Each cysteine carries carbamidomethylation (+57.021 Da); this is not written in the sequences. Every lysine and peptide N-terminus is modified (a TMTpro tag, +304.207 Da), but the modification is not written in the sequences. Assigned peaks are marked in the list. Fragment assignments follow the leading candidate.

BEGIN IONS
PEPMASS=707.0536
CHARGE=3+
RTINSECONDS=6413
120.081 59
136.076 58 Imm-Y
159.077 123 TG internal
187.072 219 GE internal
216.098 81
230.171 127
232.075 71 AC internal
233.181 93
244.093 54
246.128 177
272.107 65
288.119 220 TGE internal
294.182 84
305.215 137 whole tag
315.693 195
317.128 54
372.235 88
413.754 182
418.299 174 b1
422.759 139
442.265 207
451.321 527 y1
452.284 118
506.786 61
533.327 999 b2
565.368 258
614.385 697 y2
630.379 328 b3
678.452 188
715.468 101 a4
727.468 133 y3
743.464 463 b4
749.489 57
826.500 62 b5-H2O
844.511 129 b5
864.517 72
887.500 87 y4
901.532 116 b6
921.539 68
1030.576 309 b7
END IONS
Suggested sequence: LDPLTGEMACIYK
Chance of being right: 0.99
Modifications: only the fixed ones | Chemical formula: C82[13C]14H157N17[15N]4O27S2 | Theoretical neutral mass: 2118.1350 Da | Mass error: +1.9 ppm | Bonds covered: 11 of 12 | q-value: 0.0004 | Protein match: Oxysterol-binding protein (Osbp2, D3ZHG4) | Species: Rattus norvegicus | Measured neutral mass: 2118.139 Da | Order taken from the database: M8-A9

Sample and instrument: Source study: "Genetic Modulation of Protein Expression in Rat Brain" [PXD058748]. The material is from Rattus norvegicus. Conditions of this sample: material: whole brain. The peptides come from proteins digested with trypsin. Precursors were fragmented using HCD; instrument: Orbitrap Fusion.